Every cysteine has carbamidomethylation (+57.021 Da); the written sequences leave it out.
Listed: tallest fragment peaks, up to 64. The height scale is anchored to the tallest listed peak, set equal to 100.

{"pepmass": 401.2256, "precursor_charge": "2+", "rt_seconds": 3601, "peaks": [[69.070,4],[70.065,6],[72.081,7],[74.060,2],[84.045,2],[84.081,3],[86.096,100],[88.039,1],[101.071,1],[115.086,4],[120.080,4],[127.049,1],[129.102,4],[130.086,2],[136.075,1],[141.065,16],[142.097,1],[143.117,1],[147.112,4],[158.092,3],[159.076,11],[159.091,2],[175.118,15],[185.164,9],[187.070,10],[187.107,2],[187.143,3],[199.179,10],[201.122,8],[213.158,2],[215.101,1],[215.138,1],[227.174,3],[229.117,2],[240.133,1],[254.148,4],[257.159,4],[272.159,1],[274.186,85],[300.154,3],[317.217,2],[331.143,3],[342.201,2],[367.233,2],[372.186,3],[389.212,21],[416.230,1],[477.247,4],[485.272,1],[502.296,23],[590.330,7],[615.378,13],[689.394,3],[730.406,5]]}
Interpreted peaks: imm V = 72.081 | imm L/I = 86.096 | imm D = 88.039 | y1-NH3 = 158.092 | a2 = 159.076 | y1 = 175.118 | b2 = 187.070 | int DV-CO = 187.107 | int II-CO = 199.179 | int DI-CO = 201.122 | int DV = 215.101 | int II = 227.174 | int DI = 229.117 | y2-NH3 = 257.159 | a3 = 272.159 | y2 = 274.186 | b3 = 300.154 | int DII = 342.201 | y3-NH3 = 372.186 | y3 = 389.212 | y4-NH3 = 485.272 | y4 = 502.296 | y5 = 615.378 | y6 = 730.406
Peptide: ADIIDVR
Chance of being right: 99%
Formula: C34H60N10O12
Monoisotopic mass: 800.4392 Da
Error: -3.2 ppm
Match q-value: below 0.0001
From protein: Pleckstrin homology domain-containing family A member 1 (MEDL_1645, A0A8S3PTU4)
Protein positions: 221-227

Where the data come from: The sample was obtained from Mytilus edulis. Sample conditions: material: digestive gland mitochondria; extract: phosphoprotein enrichment; treatment: normoxic control. Cleavage enzyme: trypsin. These spectra were measured on Q Exactive.